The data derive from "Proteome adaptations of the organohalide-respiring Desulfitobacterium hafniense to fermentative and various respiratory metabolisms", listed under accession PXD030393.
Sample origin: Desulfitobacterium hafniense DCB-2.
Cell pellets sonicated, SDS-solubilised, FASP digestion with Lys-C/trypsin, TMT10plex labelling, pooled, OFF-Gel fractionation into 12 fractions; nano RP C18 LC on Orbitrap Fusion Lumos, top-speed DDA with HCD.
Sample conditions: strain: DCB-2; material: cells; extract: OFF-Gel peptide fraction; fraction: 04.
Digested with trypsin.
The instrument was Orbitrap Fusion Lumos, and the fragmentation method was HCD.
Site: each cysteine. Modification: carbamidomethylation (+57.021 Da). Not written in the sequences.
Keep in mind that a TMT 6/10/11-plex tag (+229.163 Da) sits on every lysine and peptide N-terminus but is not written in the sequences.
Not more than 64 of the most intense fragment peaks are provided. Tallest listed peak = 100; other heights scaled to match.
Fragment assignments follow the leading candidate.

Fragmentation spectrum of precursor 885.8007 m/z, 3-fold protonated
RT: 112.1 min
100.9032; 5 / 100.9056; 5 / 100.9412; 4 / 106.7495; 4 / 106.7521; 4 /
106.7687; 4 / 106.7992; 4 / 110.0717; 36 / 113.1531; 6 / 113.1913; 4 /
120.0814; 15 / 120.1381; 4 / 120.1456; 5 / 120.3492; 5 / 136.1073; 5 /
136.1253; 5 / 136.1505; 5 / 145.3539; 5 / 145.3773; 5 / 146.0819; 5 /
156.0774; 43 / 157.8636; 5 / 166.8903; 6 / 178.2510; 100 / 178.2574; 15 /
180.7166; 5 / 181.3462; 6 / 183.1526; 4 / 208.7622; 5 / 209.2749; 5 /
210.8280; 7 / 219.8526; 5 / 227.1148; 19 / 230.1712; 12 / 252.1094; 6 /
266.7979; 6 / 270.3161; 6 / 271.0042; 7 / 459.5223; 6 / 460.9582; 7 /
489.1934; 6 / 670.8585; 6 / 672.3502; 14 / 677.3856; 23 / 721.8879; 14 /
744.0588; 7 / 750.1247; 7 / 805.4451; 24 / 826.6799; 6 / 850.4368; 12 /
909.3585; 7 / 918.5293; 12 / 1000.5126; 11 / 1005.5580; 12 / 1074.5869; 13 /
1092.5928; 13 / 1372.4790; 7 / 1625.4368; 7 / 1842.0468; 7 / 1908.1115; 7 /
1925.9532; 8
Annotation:
  156.0774 y1
  110.0717 Imm-H
  805.4451 b6
  677.3856 b5
  227.1148 y2
  120.0814 Imm-F
  672.3502 b11++
  721.8879 b12++
  1074.5869 b9-H2O
  1092.5928 b9
  918.5293 b7
  1005.5580 b8
  230.1712 tag ion
  850.4368 b14++
Likeliest peptide: ATGFAQLSSHNVQEALDLGFIAH
Certainty: 90%
Elemental formula: C116[13C]4H184N31[15N]O36
Calculated mass: 2654.3656 Da
Precursor error: +5.5 ppm
Bonds covered: 10 of 22
Protein: Pyruvate:ferredoxin oxidoreductase (Dhaf_0054, B8FY18)
Position in protein: 134-156
Specificity: one end was not made by the enzyme
Residues the ladder does not order: A1-A5, H10-N11, Q13-E14, A15-I21